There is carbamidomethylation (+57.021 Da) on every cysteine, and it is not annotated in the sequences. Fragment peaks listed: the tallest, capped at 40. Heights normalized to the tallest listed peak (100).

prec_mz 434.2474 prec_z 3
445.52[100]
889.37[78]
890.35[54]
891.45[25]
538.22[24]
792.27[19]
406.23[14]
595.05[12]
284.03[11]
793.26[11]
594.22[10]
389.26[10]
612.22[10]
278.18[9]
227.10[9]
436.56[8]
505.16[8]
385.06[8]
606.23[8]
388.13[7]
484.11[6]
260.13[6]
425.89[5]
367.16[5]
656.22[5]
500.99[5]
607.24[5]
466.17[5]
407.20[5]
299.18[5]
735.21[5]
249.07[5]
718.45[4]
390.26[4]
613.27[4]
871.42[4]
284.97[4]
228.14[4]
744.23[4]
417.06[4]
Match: LIGKPGETVQMK 0.99
PTMs: none | Formula: C57H101N15O17S | Calculated monoisotopic mass: 1299.7221 Da | Share of listed intensity explained: 70% | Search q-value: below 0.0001 | Protein match: Signal peptidase I T (sipT, P71013) | Taxon: Bacillus subtilis
Fragment assignments: 227.10 b2 | 260.13 y2-18 | 278.18 y2 | 284.03 b3 | 406.23 y3 | 407.20 y3 iso1 | 445.52 y8^2 | 505.16 y4 | 538.22 y10^2 | 594.22 y11^2 | 606.23 y5 | 735.21 y6 | 792.27 y7 | 793.26 y7 iso1 | 889.37 y8 | 890.35 y8 iso1

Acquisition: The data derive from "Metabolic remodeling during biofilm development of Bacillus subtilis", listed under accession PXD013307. The sample was obtained from Bacillus subtilis subsp. subtilis NCIB 3610 = ATCC 6051 = DSM 10. The proteins had been digested by trypsin. Dissociation method: HCD. Fragment masses are of low resolution, good to about 0.5 m/z.